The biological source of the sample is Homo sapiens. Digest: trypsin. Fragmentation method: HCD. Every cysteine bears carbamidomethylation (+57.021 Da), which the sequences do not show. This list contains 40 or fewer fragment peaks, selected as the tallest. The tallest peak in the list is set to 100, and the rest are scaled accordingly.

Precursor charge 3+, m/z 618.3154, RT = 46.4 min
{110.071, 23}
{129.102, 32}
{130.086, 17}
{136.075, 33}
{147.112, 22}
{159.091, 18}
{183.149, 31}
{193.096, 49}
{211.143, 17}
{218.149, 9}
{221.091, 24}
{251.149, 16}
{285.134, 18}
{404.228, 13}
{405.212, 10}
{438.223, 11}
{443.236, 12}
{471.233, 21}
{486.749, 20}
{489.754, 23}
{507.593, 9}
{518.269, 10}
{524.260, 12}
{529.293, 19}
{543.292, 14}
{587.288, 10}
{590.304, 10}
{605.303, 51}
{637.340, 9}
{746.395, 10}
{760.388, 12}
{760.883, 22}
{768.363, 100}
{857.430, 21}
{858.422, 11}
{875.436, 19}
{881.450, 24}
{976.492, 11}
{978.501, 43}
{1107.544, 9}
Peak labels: {"y(1)+ +K": 147.112, "y(2)+ +A": 218.149, "y(3)+ +W": 404.228, "y(4)+ +N": 518.269, "y(5)+ +S": 605.303, "y(6)+ +Y": 768.363, "y(7)+ +L": 881.450, "y(8)+ +P": 978.501, "y(8)++": 489.754, "y(9)+ +E": 1107.544, "y(12)++ +HFK": 760.388, "b(2)+ +GY": 221.091, "b(4)+ +LH": 471.233, "b(6)+ +FK": 746.395, "b(7)+ +E": 875.436, "b(7)++": 438.223, "b(8)++ +P": 486.749, "b(9)++ +L": 543.292, "y(1)-H2O+": 129.102, "y(1)-NH3+": 130.086, "y(5)-H2O+": 587.288, "b(7)-H2O+": 857.430, "a(2)+": 193.096, "a(4)+": 443.236, "int(PL-CO)": 183.149, "int(PL)": 211.143, "int(LH)": 251.149, "int(HF)": 285.134, "int(FKE)": 405.212, "imm. H": 110.071, "imm. Y": 136.075, "imm. W": 159.091, "y(12)++ isotope": 760.883}
Possible sequences:
- GYLHFKEPLYSNWAK: 0.99
Calculated monoisotopic mass: 1851.9308 Da; Intensity explained: 90%; Bond coverage: 12 of 14; Protein: Kinesin-like protein KIF1B (KIF1B, O60333); Organism: Homo sapiens; Precursor neutral mass: 1851.924 Da